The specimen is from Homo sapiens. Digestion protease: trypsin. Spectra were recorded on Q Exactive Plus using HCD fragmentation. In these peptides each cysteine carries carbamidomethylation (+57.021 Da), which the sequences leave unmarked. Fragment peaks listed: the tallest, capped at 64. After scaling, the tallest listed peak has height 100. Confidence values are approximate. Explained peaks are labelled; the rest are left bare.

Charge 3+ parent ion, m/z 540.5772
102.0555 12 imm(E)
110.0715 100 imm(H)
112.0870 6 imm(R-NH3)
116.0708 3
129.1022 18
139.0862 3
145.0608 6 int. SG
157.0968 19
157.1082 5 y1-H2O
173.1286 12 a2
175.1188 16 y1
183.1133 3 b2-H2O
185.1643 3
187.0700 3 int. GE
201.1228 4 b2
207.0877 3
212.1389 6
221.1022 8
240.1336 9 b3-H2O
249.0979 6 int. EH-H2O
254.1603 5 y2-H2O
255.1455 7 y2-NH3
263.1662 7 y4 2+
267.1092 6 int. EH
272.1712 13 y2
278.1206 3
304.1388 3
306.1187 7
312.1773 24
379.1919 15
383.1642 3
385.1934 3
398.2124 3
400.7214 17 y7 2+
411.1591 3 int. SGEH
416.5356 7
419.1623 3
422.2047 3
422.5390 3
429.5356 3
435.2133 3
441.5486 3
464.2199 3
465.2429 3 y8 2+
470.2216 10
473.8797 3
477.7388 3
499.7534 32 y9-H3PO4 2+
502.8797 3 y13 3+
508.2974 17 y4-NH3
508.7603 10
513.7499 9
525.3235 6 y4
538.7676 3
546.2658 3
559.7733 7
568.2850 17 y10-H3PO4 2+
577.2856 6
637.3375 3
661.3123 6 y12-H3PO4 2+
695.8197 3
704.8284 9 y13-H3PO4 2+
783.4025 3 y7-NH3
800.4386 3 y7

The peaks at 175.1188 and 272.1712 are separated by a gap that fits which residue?
They sit 97.0524 apart, and that matches proline (P) (residue mass 97.0528).

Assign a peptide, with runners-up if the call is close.
LSGEHS[+79.9663]ESSTPRPR
Match probability: 90%
Also possible: LS[+79.9663]GEHSESSTPRPR (confidence 5%)